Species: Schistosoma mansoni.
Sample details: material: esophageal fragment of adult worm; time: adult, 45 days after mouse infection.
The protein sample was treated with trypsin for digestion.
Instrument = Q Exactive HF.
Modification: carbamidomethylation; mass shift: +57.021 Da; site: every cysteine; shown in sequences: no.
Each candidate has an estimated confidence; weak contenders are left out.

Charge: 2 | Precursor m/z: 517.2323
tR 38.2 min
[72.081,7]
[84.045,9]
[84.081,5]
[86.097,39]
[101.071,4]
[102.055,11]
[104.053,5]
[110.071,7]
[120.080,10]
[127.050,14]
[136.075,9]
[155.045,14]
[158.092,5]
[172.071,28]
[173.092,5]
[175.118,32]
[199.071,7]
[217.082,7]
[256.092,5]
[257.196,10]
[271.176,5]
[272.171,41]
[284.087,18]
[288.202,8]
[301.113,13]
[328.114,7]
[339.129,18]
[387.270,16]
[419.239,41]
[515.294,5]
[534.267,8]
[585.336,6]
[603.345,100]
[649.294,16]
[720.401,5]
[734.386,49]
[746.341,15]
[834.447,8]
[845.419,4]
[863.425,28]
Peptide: ESAPDDPFR, 99%
Modified residues: none
Monoisotopic mass: 1032.4512 Da
Bond coverage: 6 of 8
From protein: non-specific serine/threonine protein kinase (A0A3Q0KEX1)
Location: 158-166
Protein's organism: Schistosoma mansoni
Neutral mass: 1032.450 Da
Marked peaks: imm E-H2O 84.05; a1 102.06; imm F 120.08; y1-NH3 158.09; y1 175.12; b2-H2O 199.07; b2 217.08; int PDD 328.11; y3 419.24; y4 534.27; y5 649.29; y6 746.34
Probable second peptide in the scan: GNEMSEVLR (2+), giving b2 172.07; y2 288.20; b3 301.11; y3 387.27; y5 603.35; y6 734.39; y7 863.43